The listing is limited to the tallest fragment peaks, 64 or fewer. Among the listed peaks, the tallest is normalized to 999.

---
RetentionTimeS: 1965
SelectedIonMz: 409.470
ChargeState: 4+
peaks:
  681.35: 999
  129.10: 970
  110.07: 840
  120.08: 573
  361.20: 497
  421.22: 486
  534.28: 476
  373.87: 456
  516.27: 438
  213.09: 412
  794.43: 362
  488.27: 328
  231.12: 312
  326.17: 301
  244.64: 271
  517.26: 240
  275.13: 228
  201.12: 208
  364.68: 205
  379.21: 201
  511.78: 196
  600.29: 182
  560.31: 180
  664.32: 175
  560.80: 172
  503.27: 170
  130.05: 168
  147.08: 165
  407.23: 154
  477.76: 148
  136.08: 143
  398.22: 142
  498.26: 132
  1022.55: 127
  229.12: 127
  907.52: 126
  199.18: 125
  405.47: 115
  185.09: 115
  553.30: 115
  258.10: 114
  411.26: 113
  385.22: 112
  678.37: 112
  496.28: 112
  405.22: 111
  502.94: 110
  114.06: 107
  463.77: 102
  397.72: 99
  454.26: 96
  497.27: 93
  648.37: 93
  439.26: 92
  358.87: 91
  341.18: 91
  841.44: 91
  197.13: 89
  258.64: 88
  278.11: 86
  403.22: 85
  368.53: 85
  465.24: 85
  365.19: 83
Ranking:
- [Acetyl]-AKHHPDLIFCRKQ, probability 99%
Modified residues: acetylation on the N-terminus | Theoretical neutral mass: 1633.8511 Da | Matched intensity: 72% | Bond coverage: 10 of 12 | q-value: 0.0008 | Protein match: PHD finger-like domain-containing protein 5A (PHF5A, Q7RTV0) | Taxon: Homo sapiens | Neutral mass: 1633.851 Da
Identified fragments:
110.07 → imm. H
114.06 → b(1)+
120.08 → imm. F
130.05 → y(1)-NH3+
147.08 → y(1)+
185.09 → internal PD-CO
201.12 → internal DL-CO
213.09 → internal PD
229.12 → internal DL
258.64 → b(4)++
275.13 → internal HH
326.17 → internal PDL
341.18 → y(5)++
361.20 → b(3)-H2O+
364.68 → b(6)++
373.87 → y(9)+++
379.21 → b(3)+
397.72 → y(6)++
403.22 → internal KHH
405.22 → p-NH3++++
405.47 → p-NH3++++ 13C
421.22 → b(7)++
439.26 → internal PDLI
454.26 → y(7)++
465.24 → y(11)+++
477.76 → b(8)++
488.27 → a(4)+
498.26 → b(4)-H2O+
503.27 → y(8)-NH3++
511.78 → y(8)++
516.27 → b(4)+
517.26 → y(4)-NH3+
534.28 → y(4)+
560.31 → y(9)++
664.32 → y(5)-NH3+
681.35 → y(5)+
794.43 → y(6)+
841.44 → b(7)+
907.52 → y(7)+
1022.55 → y(8)+

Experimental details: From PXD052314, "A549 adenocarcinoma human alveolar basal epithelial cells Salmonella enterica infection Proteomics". Organisms in this study: Escherichia coli and Homo sapiens. Recorded for this sample: strain: A549; material: cells. Prep note: protease digestion skipped. Spectra were acquired by HCD fragmentation; the instrument was Orbitrap Exploris 480.